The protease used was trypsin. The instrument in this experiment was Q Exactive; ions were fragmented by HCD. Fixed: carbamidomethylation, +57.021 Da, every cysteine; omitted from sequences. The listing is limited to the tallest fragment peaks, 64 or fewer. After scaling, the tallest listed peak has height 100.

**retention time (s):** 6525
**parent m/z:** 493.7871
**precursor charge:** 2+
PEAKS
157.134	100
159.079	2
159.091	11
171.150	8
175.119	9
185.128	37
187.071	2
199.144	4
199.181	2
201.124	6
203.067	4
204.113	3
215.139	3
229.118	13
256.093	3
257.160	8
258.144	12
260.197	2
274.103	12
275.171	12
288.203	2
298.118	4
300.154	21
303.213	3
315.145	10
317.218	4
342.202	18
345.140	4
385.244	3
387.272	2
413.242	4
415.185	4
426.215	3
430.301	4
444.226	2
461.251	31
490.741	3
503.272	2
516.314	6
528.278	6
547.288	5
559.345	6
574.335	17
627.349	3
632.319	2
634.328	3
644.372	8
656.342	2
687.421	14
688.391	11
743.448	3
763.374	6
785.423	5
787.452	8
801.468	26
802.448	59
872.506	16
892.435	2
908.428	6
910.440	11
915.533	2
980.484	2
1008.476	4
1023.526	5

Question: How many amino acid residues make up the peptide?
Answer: It has 8 residues.

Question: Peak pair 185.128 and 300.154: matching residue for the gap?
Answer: The residue matching the gap of 115.026 is aspartate (D), residue mass 115.027.

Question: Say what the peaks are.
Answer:
- a2, 157.134
- immonium W, 159.091
- b2, 185.128
- internal LD-CO, 201.124
- internal LD, 229.118
- y2-H2O, 257.160
- y2-NH3, 258.144
- y2, 275.171
- b3, 300.154
- internal WQ, 315.145
- internal LDL, 342.202
- a4, 385.244
- b4, 413.242
- y3-NH3, 444.226
- y3, 461.251
- internal DLLW, 528.278
- y4, 574.335
- y5, 687.421
- y6-NH3, 785.423
- y6, 802.448
- y7, 915.533

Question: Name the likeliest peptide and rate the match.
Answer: ALDLLWQK
Confidence: firm, 99%
Also possible: none close
Probably mixed in: LALEELGLK (2+, m/z 493.30): y2 260.197, y3 317.218, y4 430.301, y5 559.345, y6 688.391, y7 801.468, y8 872.506